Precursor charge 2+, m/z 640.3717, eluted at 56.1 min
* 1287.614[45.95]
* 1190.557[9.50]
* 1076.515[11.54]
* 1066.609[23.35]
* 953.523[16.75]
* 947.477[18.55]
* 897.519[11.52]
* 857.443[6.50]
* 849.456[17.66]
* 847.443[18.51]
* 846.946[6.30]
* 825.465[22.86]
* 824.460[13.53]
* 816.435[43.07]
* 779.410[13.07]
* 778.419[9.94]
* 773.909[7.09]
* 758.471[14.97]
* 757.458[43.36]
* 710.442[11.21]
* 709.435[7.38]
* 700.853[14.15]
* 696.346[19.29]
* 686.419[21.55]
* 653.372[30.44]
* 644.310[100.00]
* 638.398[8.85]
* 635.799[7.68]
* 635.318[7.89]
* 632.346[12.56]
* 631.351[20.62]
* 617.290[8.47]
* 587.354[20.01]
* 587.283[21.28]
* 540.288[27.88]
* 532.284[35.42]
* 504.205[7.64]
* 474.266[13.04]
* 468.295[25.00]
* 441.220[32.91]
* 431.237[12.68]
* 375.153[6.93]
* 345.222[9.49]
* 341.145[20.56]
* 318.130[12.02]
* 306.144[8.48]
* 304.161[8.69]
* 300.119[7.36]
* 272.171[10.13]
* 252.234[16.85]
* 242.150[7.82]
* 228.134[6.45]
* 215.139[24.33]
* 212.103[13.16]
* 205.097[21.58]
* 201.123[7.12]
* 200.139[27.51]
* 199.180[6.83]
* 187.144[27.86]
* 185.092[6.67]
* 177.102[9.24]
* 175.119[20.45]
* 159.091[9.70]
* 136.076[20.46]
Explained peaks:
175.119  y1 +R
272.171  y2 +P
468.295  y4 +PV
638.398  y6 +GI
709.435  y7 +A
824.460  y8 +D
215.139  b2 +TI
187.144  a2
Ranking:
* TILQDAGIPVPR [90%]
Modified residues: none | Theoretical neutral mass: 1278.7296 Da | Mass error: -0.6 ppm | Explained intensity: 12% | Bond coverage: 7 of 11 | Source protein: Cyanophycin synthetase (cphA, P73833) | Position in protein: 225-236 | Species: Synechocystis sp. | Order taken from the database: T1-I2, L3-Q4, G7-I8, P9-V10

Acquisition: The sample was sourced from Synechocystis sp. PCC 6803 substr. GT-S. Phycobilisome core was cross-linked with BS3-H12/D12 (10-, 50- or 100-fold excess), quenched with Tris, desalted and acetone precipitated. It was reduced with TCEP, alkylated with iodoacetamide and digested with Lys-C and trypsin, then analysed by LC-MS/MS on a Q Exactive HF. Digestion was done with trypsin. Spectra from Q Exactive HF.